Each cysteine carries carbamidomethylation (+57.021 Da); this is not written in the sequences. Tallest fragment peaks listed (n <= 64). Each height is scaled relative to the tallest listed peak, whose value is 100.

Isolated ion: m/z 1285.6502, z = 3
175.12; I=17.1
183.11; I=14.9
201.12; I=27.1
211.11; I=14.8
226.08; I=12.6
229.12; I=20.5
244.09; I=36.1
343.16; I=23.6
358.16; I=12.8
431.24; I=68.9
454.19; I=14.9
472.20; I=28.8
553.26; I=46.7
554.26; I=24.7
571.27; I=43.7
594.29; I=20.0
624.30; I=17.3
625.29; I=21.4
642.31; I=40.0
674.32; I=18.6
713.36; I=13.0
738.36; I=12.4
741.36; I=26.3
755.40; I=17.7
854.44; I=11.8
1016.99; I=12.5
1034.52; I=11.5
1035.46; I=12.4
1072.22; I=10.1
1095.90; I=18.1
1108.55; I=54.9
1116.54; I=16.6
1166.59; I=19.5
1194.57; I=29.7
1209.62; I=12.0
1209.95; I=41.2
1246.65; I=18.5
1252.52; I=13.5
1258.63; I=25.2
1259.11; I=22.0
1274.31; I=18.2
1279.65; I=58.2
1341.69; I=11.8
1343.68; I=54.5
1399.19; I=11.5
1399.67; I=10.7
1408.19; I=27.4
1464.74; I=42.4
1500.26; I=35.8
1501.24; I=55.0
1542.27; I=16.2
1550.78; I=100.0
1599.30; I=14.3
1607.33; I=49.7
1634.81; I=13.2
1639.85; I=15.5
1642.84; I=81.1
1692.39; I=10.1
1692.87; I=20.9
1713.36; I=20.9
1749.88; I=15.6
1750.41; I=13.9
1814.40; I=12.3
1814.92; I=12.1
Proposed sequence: EVENVAITALEGLKGDLAGRYYKLSEMTEQDQQR (near certain, 99%)
PTMs: none; Chemical formula: C165H268N46O58S; Monoisotopic mass: 3853.9156 Da; Precursor error: +3.4 ppm; Taxon: Homo sapiens; Neutral mass: 3853.929 Da; Order taken from the database: E1-V2, G12-L13, G15-D16, L17-E26, M27-E29, Q30-D31
Peak assignments:
  1550.78 y27^2+
  1642.84 y29^2+
  431.24 y3
  1279.65 precursor-H2O^3+
  1108.55 y18^2+
  1343.68 y23^2+
  1607.33 y28^2+
  553.26 b5-H2O
  571.27 b5
  1464.74 y25^2+
  642.31 b6
  244.09 EN internal
  1500.26 y26^2+
  1194.57 y20^2+
  472.20 b4
  1408.19 y24^2+
  201.12 a2
  1258.63 y21^2+
  554.26 b5-NH3
  343.16 VEN internal
  625.29 b6-NH3
  229.12 b2
  1166.59 y31^3+
  674.32 y5
  755.40 b7
  624.30 b6-H2O
  175.12 y1
  1542.27 y27-NH3^2+
  1639.85 b16
  454.19 b4-H2O
  211.11 b2-H2O
  358.16 b3
  226.08 EN-H2O internal
  1035.46 y8
  738.36 b7-NH3
  1209.62 b12-NH3
  1399.19 y24-H2O^2+
  1399.67 y24-NH3^2+
  1692.39 y30^2+

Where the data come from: Organism(s): Homo sapiens. Protease used: trypsin. The fragments were produced by HCD.